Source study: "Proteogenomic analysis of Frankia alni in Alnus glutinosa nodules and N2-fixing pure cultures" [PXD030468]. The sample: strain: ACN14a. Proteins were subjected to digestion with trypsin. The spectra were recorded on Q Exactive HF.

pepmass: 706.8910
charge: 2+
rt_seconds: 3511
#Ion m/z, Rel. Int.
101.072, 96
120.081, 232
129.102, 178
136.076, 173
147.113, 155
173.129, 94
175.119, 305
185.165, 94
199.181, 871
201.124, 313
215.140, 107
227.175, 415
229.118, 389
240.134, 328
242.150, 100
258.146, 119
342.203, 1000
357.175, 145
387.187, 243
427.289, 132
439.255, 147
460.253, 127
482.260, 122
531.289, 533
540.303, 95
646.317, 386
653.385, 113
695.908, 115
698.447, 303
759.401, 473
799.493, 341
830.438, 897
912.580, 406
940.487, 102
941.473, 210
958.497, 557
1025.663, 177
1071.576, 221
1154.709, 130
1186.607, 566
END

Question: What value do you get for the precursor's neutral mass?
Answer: 1411.767 Da. Working: subtract the proton mass 1.00728 from the m/z, then multiply by 2.

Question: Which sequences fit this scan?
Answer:
- LLDLQALDAGLDR | 99%

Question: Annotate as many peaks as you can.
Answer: 342.203 (b3); 830.438 (y8); 199.181 (a2); 1186.607 (y11); 958.497 (y9); 531.289 (y5); 759.401 (y7); 227.175 (b2); 229.118 (internal LD); 646.317 (y6); 201.124 (internal LD-28); 175.119 (y1); 1071.576 (y10); 941.473 (y9-17); 357.175 (internal DLQ); 460.253 (y4); 940.487 (y9-18); 242.150 (internal LQ); 101.072 (imm Q)
Likely co-fragmented peptide: GTVEIITPVELIK [z=2] - 147.113 (y1); 258.146 (b3); 387.187 (b4); 698.447 (y6); 799.493 (y7); 912.580 (y8); 1025.663 (y9); 1154.709 (y10)